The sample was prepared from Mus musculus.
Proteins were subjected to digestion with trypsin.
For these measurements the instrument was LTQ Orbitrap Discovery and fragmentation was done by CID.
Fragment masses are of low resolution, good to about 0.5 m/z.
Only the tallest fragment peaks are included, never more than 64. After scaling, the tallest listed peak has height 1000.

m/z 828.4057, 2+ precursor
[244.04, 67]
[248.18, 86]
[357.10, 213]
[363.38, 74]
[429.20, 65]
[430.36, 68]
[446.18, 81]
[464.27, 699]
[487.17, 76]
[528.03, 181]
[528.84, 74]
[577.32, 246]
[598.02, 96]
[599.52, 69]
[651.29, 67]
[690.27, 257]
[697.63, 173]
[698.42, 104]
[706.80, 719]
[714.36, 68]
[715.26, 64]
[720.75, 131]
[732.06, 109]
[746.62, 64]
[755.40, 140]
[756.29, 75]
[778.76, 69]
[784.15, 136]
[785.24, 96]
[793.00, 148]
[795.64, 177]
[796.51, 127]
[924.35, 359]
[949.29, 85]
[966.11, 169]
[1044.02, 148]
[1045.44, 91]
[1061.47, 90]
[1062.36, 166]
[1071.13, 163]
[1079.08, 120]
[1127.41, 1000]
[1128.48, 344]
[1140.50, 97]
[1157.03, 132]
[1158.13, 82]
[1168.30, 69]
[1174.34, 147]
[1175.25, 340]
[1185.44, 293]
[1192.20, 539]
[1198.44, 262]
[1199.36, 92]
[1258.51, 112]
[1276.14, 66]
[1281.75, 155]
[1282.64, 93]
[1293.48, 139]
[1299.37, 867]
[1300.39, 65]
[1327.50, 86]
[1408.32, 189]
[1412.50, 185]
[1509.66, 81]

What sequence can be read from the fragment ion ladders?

Neutral precursor mass: 1654.797 Da, from m/z 828.4057 at charge 2+.

y ions read from the C-terminal end; the starting point is water plus a proton (19.018):
y2 248.18: +229.16 = a gap that may be D + N, or K/Q + T (this step gives no order)
y4 464.27: +216.09 = a gap that may be D + T, or E + S (this step gives no order)
y5 577.32: +113.05 = L/I
y6 690.27: +112.95 = L/I
y8 924.35: +234.08 = a gap that may be A + Y, or F + S, or H + P, or M(+15.99) + S (this step gives no order)
y9 1071.13: +146.78 = a mass that would fit F, or M(+15.99)
y10 1185.44: +114.31 = N
y11 1299.37: +113.93 = N
y12 1412.50: +113.13 = L/I
From the last y ion to the whole peptide (MH+): 243.30 = a gap that may be D + K/Q, or E + N, or G + W, or R + S (this step gives no order)

The b series goes from the N-terminus, and its starting value is a proton (1.007):
b2 244.04: +243.03 = a gap that may be D + K/Q, or E + N, or G + W, or R + S (this step gives no order)
b3 357.10: +113.06 = L/I
b? 732.06: +374.96 = a stretch of undetermined residues
b? 966.11: +234.05 = a gap that may be A + Y, or F + S, or H + P, or M(+15.99) + S (this step gives no order)
b? 1079.08: +112.97 = L/I
b? 1192.20: +113.12 = L/I
b? 1293.48: +101.28 = T
b? 1408.32: +114.84 = D
b? 1509.66: +101.34 = T
Delta (MH+ - H2O - last b): 128.13 = K/Q

That gives [243.03 Da]LNN[146.78 Da][234.05 Da]LLTDT(K/Q); these steps do not settle the rest. Any L could be I.

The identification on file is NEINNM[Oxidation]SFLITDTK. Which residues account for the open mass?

243.03: NE, 243.086 by calculation
146.78: M[Oxidation], 147.035 by calculation
234.05: SF, 234.100 by calculation
Peptide mass: 1654.787 Da (calculated).

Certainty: almost certain, 99%
Ion assignments: b2 = 244.04; y2 = 248.18; b3 = 357.10; y4 = 464.27; y5 = 577.32; y6 = 690.27; y12²⁺ = 706.80; b6-H2O = 714.36; b6 = 732.06; y8 = 924.35; b8-NH3 = 949.29; b8 = 966.11; b9-NH3 = 1062.36; y9 = 1071.13; b9 = 1079.08; y10-NH3 = 1168.30; b10-H2O = 1174.34; y10 = 1185.44; b10 = 1192.20; b11 = 1293.48; y11 = 1299.37; y11 isotope = 1300.39; b12 = 1408.32; y12 = 1412.50; b13 = 1509.66